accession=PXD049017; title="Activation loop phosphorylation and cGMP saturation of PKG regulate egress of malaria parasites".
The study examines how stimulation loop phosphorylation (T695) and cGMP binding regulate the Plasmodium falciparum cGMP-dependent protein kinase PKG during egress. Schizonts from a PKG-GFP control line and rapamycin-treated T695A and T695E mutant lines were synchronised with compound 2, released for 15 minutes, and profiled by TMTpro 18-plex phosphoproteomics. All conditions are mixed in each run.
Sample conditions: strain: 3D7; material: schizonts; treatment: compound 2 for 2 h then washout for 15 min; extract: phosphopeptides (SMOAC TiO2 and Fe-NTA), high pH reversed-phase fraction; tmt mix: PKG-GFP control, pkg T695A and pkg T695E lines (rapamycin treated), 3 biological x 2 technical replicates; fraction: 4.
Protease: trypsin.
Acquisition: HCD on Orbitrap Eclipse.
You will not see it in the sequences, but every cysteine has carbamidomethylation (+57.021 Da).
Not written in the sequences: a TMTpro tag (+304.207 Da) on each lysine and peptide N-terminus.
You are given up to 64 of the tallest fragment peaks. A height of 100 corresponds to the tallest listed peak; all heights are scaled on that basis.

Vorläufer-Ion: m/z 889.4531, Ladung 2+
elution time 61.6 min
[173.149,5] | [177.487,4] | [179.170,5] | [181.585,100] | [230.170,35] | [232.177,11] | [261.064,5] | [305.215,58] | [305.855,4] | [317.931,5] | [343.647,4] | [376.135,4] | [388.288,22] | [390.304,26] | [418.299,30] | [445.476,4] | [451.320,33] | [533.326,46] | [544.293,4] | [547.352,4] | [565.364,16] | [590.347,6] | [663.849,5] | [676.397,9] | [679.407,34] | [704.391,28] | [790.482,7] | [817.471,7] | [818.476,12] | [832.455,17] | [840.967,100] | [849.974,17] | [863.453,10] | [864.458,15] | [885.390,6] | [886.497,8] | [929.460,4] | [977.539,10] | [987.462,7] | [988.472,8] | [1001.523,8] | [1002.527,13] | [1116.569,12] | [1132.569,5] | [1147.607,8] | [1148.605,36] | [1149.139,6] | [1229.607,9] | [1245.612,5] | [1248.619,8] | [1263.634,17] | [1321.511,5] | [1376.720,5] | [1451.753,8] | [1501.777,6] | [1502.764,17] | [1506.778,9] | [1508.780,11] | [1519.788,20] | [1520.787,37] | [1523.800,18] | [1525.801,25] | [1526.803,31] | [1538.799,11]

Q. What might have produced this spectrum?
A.
1. IDGNIS(ph)DNNK - 0.99

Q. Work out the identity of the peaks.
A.
m/z 305.215: intact tag
m/z 390.304: a1
m/z 418.299: b1
m/z 451.320: y1
m/z 533.326: b2
m/z 547.352: y2-H2O
m/z 565.364: y2
m/z 590.347: b3
m/z 676.397: a4
m/z 679.407: y3
m/z 704.391: b4
m/z 817.471: b5
m/z 863.453: y5-H3PO4
m/z 886.497: b6-H3PO4
m/z 1001.523: b7-H3PO4
m/z 1147.607: y8-H3PO4
m/z 1229.607: b9-H3PO4

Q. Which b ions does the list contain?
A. b1, b2, b3, b4 and b5.